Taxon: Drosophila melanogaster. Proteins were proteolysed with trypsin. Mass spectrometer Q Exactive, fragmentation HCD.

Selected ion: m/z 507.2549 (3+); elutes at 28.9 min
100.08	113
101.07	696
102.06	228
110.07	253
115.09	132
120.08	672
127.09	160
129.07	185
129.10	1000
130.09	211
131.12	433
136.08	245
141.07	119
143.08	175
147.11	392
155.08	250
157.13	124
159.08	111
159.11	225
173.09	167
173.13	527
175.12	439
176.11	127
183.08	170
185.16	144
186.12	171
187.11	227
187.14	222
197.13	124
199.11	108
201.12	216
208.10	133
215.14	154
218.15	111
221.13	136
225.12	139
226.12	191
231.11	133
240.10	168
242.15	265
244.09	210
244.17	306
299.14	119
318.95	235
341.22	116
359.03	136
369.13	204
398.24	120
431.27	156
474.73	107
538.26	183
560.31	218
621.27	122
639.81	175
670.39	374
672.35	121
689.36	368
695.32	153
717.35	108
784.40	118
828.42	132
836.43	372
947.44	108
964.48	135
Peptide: LQADQQFEEQRK [99%]
Molecular formula: C64H102N20O23; Calculated mass: 1518.7427 Da; Precursor mass error: +0.1 ppm; Share of listed intensity explained: 38%; Backbone bonds with an ion: 7 of 11; Species: Drosophila melanogaster; Neutral mass: 1518.743 Da
Peak labels:
100.08	113 <?>
101.07	696 <imm. Q>
102.06	228 <imm. E>
110.07	253 <?>
115.09	132 <?>
120.08	672 <imm. F>
127.09	160 <?>
129.07	185 <?>
129.10	1000 <y1-H2O>
130.09	211 <y1-NH3>
131.12	433 <?>
136.08	245 <?>
141.07	119 <?>
143.08	175 <?>
147.11	392 <y1>
155.08	250 <?>
157.13	124 <?>
159.08	111 <?>
159.11	225 <?>
173.09	167 <?>
173.13	527 <?>
175.12	439 <?>
176.11	127 <?>
183.08	170 <?>
185.16	144 <?>
186.12	171 <?>
187.11	227 <?>
187.14	222 <?>
197.13	124 <?>
199.11	108 <?>
201.12	216 <?>
208.10	133 <?>
215.14	154 <?>
218.15	111 <?>
221.13	136 <?>
225.12	139 <b2-NH3>
226.12	191 <?>
231.11	133 <?>
240.10	168 <?>
242.15	265 <b2>
244.09	210 <?>
244.17	306 <?>
299.14	119 <?>
318.95	235 <?>
341.22	116 <?>
359.03	136 <?>
369.13	204 <?>
398.24	120 <?>
431.27	156 <y3>
474.73	107 <?>
538.26	183 <b5-H2O>
560.31	218 <y4>
621.27	122 <?>
639.81	175 <y10++>
670.39	374 <?>
672.35	121 <?>
689.36	368 <y5>
695.32	153 <y11-NH3++>
717.35	108 <?>
784.40	118 <?>
828.42	132 <?>
836.43	372 <y6>
947.44	108 <?>
964.48	135 <y7>